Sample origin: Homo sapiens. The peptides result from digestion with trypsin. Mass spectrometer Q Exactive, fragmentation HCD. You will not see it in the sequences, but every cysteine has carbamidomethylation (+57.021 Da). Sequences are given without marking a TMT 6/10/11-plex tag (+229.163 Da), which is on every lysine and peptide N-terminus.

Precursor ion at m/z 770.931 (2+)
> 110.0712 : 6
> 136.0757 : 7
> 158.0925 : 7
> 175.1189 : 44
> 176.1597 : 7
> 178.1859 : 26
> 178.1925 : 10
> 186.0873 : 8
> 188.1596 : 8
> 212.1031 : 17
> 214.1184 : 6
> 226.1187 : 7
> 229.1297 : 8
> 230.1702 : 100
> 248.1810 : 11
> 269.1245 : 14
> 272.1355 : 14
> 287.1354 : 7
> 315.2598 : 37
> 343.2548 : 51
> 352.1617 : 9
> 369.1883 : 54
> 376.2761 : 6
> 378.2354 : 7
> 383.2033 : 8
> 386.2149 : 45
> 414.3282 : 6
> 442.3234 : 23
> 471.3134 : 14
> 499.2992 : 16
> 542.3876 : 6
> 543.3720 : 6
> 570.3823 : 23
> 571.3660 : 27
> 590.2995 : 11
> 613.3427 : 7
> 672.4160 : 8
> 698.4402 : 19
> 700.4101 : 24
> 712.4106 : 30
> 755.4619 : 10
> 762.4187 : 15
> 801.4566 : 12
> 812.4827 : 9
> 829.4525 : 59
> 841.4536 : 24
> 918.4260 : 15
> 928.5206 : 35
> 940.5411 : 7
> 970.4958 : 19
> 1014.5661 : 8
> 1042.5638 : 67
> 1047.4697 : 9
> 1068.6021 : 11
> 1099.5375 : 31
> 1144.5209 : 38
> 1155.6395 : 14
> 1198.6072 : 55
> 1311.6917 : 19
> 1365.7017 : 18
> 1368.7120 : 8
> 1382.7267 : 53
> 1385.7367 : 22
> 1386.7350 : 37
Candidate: LVEEEVNIPNR (99%)
Molecular formula: C64[13C]4H114N17[15N]O22
Calculated mass: 1539.8460 Da
Intensity explained: 64%
Bond coverage: 9 of 10
Order not fixed by the main ion series: P9-N10
Peak annotations: [(158.0925, "y(1)-17"), (175.1189, "y(1)"), (212.1031, "internal PN"), (214.1184, "internal VN"), (230.1702, "intact tag"), (272.1355, "y(2)-17"), (315.2598, "a(1)"), (343.2548, "b(1)"), (369.1883, "y(3)-17"), (386.2149, "y(3)"), (414.3282, "a(2)"), (442.3234, "b(2)"), (499.2992, "y(4)"), (543.3720, "a(3)"), (571.3660, "b(3)"), (613.3427, "y(5)"), (672.4160, "a(4)"), (700.4101, "b(4)"), (712.4106, "y(6)"), (762.4187, "p-17^2+"), (801.4566, "a(5)"), (829.4525, "b(5)"), (841.4536, "y(7)"), (928.5206, "b(6)"), (970.4958, "y(8)"), (1014.5661, "a(7)"), (1042.5638, "b(7)"), (1099.5375, "y(9)"), (1155.6395, "b(8)"), (1198.6072, "y(10)")]
Probable co-eluting peptide: ALGVQGGQAGVPEGPGFCPQR [z=3] - b(3) 471.3134, b(4) 570.3823, b(5) 698.4402, b(6) 755.4619, b(7) 812.4827, y(8) 918.4260, b(8) 940.5411, y(9) 1047.4697, b(10) 1068.6021, y(10) 1144.5209